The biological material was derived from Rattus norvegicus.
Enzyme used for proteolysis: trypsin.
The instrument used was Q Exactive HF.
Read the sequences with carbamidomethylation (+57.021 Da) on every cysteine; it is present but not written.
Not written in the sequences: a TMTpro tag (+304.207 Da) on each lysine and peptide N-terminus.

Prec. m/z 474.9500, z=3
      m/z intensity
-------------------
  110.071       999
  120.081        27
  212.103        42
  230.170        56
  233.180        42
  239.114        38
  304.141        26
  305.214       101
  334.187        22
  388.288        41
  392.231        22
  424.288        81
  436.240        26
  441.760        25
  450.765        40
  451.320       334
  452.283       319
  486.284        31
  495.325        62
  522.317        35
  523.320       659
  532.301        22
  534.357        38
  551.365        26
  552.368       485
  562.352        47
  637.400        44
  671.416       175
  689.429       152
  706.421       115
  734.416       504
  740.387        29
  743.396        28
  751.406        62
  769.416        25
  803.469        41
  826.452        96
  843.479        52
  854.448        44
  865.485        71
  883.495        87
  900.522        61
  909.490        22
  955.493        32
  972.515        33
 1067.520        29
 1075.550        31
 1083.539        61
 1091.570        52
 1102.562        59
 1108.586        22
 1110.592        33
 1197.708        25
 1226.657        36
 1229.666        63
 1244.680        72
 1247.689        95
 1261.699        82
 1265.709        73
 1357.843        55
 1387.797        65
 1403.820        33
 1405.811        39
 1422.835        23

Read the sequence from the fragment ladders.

Precursor: m/z 474.9500; charge: 3+; neutral mass: 1421.828 Da.

Reading the y ions from the C-terminus, with water plus a proton (19.018) as the start:
y1 451.320: +432.302 = K(+304.21)
y2 552.368: +101.048 = T
y3 689.429: +137.061 = H
y4 803.469: +114.040 = N
y5 900.522: +97.053 = P
From: last y ion; to: whole peptide (MH+); difference: 522.31 = perhaps A + F, after taking off the terminal +304.21 (order unknown)

b ions read from the N-terminal end; the starting point is a proton (1.007):
b1 452.283: +451.276 = F with the terminal +304.21
b2 523.320: +71.037 = A
b4 734.416: +211.096 = perhaps N + P (order unknown)
b6 972.515: +238.099 = perhaps H + T (order unknown)
From the end of the b ladder to the whole peptide (MH+, less water): 432.31 = K(+304.21)

The peptide FAPNHTK is the match, with a theoretical mass of 1421.828 Da.

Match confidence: 0.99
Identified fragments: {"451.320": "y1", "552.368": "y2", "689.429": "y3", "803.469": "y4", "900.522": "y5", "450.765": "y5++", "486.284": "y6++", "452.283": "b1", "523.320": "b2", "734.416": "b4", "436.240": "b5++", "972.515": "b6", "534.357": "y2-H2O", "671.416": "y3-H2O", "883.495": "y5-NH3", "441.760": "y5-H2O++", "854.448": "b5-NH3", "955.493": "b6-NH3", "424.288": "a1", "495.325": "a2", "706.421": "a4", "1422.835": "prec", "212.103": "int PN", "239.114": "int HT", "110.071": "imm H", "120.081": "imm F", "305.214": "intact tag"}